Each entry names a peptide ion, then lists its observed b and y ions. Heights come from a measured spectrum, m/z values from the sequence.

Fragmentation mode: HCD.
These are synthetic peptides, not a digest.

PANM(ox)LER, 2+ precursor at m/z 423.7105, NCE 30
749.361 : 999 y6 | 678.324 : 809 y5 | 672.302 : 30 b6 | 564.281 : 170 y4 | 543.260 : 40 b5
430.175 : 70 b4 | 417.246 : 230 y3 | 375.184 : 40 y6++ | 339.666 : 40 y5++ | 304.162 : 140 y2
283.140 : 180 b3 | 175.119 : 689 y1 | 169.097 : 629 b2

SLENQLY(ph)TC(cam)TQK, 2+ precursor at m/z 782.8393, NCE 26
1364.555 : 80 y10 | 1235.513 : 270 y9 | 1121.470 : 80 y8 | 993.411 : 799 y7 | 928.381 : 60 b7
880.327 : 999 y6 | 739.323 : 40 y11++ | 685.352 : 110 b6 | 682.781 : 180 y10++ | 637.297 : 519 y5
618.260 : 210 y9++ | 572.267 : 180 b5 | 561.238 : 60 y8++ | 536.250 : 160 y4 | 444.209 : 120 b4
376.219 : 80 y3 | 330.166 : 180 b3 | 275.171 : 60 y2 | 201.123 : 330 b2 | 147.113 : 80 y1

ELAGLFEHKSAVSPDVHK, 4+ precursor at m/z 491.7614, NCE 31
1067.584 : 70 y10 | 939.489 : 240 y9 | 852.457 : 120 y8 | 825.934 : 120 y15++ | 797.423 : 100 y14++
781.420 : 200 y7 | 740.881 : 440 y13++ | 685.359 : 50 b13++ | 682.352 : 709 y6 | 667.347 : 170 y12++
602.825 : 250 y11++ | 595.320 : 999 y5 | 574.637 : 190 y16+++ | 550.958 : 250 y15+++ | 534.296 : 80 y10++
531.951 : 120 y14+++ | 498.267 : 270 y4 | 494.256 : 240 y13+++ | 470.248 : 50 y9++ | 457.242 : 70 b13+++
426.732 : 20 y8++ | 402.219 : 50 y11+++ | 395.208 : 50 b11+++ | 383.240 : 450 y3 | 371.193 : 20 b4
341.680 : 280 y6++ | 298.164 : 460 y5++ | 284.172 : 450 y2 | 243.134 : 150 b2 | 199.111 : 10 y5+++
192.124 : 80 y3++ | 147.113 : 250 y1

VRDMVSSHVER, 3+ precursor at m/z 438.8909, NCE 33
912.436 : 20 b8 | 813.421 : 30 y7 | 775.377 : 280 b7 | 714.353 : 350 y6 | 688.345 : 160 b6
627.321 : 260 y5 | 601.313 : 250 b5 | 570.777 : 20 b10++ | 540.289 : 390 y4 | 530.248 : 30 y9++
506.256 : 10 b9++ | 502.244 : 599 b4 | 472.735 : 10 y8++ | 456.721 : 90 b8++ | 407.214 : 20 y7++
403.230 : 999 y3 | 371.204 : 380 b3 | 357.680 : 130 y6++ | 344.676 : 40 b6++ | 314.164 : 180 y5++
304.162 : 330 y2 | 270.648 : 669 y4++ | 256.177 : 50 b2 | 251.626 : 30 b4++ | 186.106 : 30 b3++
175.119 : 470 y1

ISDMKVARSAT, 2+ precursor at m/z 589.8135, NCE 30
1065.536 : 160 y10 | 978.504 : 230 y9 | 863.477 : 190 y8 | 732.436 : 509 y7 | 674.354 : 120 b6
604.341 : 999 y6 | 575.286 : 70 b5 | 533.271 : 959 y10++ | 530.284 : 320 b10++ | 505.273 : 519 y5
494.766 : 50 b9++ | 489.755 : 340 y9++ | 451.250 : 60 b8++ | 447.191 : 80 b4 | 434.236 : 90 y4
432.242 : 559 y8++ | 366.722 : 150 y7++ | 316.150 : 619 b3 | 201.123 : 160 b2 | 120.066 : 260 y1

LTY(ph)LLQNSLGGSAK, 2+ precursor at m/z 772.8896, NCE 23
1398.667 : 20 b13 | 1330.640 : 240 y12 | 1327.629 : 20 b12 | 1183.576 : 40 b10 | 1126.554 : 70 b9
1087.611 : 370 y11 | 1013.470 : 70 b8 | 974.527 : 709 y10 | 926.438 : 120 b7 | 861.442 : 999 y9
812.395 : 240 b6 | 733.384 : 739 y8 | 716.348 : 320 y13++ | 684.337 : 490 b5 | 665.824 : 260 y12++
619.341 : 330 y7 | 571.253 : 709 b4 | 532.309 : 130 y6 | 458.169 : 470 b3 | 419.225 : 470 y5
362.203 : 120 y4 | 305.182 : 90 y3 | 218.150 : 100 y2 | 215.139 : 140 b2 | 147.113 : 100 y1

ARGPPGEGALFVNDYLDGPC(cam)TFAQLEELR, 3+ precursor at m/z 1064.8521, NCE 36
1772.860 : 200 b17 | 1648.800 : 140 y14 | 1544.749 : 120 b15 | 1535.716 : 400 y13 | 1420.689 : 739 y12
1381.686 : 639 b14 | 1363.667 : 410 y11 | 1266.615 : 360 y10 | 1152.616 : 260 b12 | 1106.584 : 509 y9
1053.548 : 689 b11 | 1005.536 : 629 y8 | 906.479 : 999 b10 | 858.468 : 739 y7 | 793.395 : 549 b9
787.431 : 400 y6 | 722.358 : 150 b8 | 691.347 : 220 b14++ | 665.337 : 290 b7 | 659.372 : 370 y5
546.288 : 300 y4 | 527.277 : 190 b11++ | 453.743 : 130 b10++ | 417.246 : 330 y3 | 397.201 : 110 b9++
361.683 : 120 b8++ | 288.203 : 609 y2 | 285.167 : 160 b3 | 175.119 : 759 y1

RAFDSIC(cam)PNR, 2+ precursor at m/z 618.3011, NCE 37
1079.494 : 320 y9 | 1061.483 : 140 b9 | 1008.457 : 240 y8 | 947.440 : 20 b8 | 861.388 : 160 y7
850.388 : 370 b7 | 746.361 : 999 y6 | 690.357 : 340 b6 | 659.329 : 80 y5 | 577.273 : 260 b5
546.245 : 140 y4 | 490.241 : 909 b4 | 474.224 : 50 b8++ | 431.198 : 30 y7++ | 386.215 : 170 y3
375.214 : 60 b3 | 345.682 : 10 b6++ | 289.162 : 20 y2 | 228.146 : 40 b2 | 175.119 : 500 y1

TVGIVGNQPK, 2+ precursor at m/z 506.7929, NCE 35
911.531 : 20 y9 | 812.462 : 999 y8 | 755.441 : 60 y7 | 642.357 : 629 y6 | 543.289 : 380 y5
486.267 : 50 y4 | 372.224 : 40 y3 | 371.229 : 40 b4 | 321.682 : 20 y6++ | 258.145 : 420 b3
244.166 : 220 y2 | 201.123 : 430 b2 | 147.113 : 20 y1

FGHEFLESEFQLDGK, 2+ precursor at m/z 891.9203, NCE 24
1579.706 : 120 b13 | 1464.679 : 130 b12 | 1441.685 : 320 y12 | 1351.595 : 130 b11 | 1312.642 : 490 y11
1223.537 : 100 b10 | 1165.573 : 400 y10 | 1076.468 : 140 b9 | 1052.490 : 390 y9 | 947.426 : 70 b8
923.447 : 370 y8 | 860.394 : 280 b7 | 836.415 : 100 y7 | 818.868 : 80 b14++ | 818.386 : 140 y14++
789.875 : 999 y13++ | 731.351 : 370 b6 | 707.372 : 170 y6 | 676.301 : 40 b11++ | 618.267 : 370 b5
560.304 : 100 y5 | 471.199 : 500 b4 | 432.245 : 170 y4 | 342.156 : 410 b3 | 319.161 : 260 y3
204.134 : 340 y2 | 147.113 : 40 y1

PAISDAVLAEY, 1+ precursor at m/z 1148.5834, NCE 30
838.467 : 140 b9 | 767.430 : 270 b8 | 654.346 : 879 b7 | 555.277 : 999 b6 | 484.240 : 490 b5
369.213 : 260 b4 | 282.181 : 450 b3 | 169.097 : 460 b2

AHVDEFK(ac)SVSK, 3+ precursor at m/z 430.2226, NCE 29
699.310 : 260 b6 | 590.351 : 549 y5 | 552.241 : 539 b5 | 423.199 : 270 b4 | 420.245 : 999 y4
369.213 : 30 y6++ | 333.213 : 200 y3 | 308.172 : 320 b3 | 295.679 : 100 y5++ | 234.145 : 829 y2
209.103 : 519 b2 | 147.113 : 370 y1

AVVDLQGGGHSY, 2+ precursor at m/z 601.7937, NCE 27
1032.474 : 979 y10 | 933.406 : 999 y9 | 818.379 : 410 y8 | 705.295 : 390 y7 | 683.372 : 20 b7
626.351 : 70 b6 | 577.237 : 909 y6 | 566.275 : 20 y11++ | 520.215 : 130 y5 | 516.741 : 310 y10++
498.292 : 150 b5 | 463.194 : 50 y4 | 409.693 : 130 y8++ | 406.172 : 70 y3 | 385.208 : 280 b4
353.151 : 20 y7++ | 270.181 : 190 b3 | 269.113 : 40 y2 | 182.081 : 30 y1 | 171.113 : 819 b2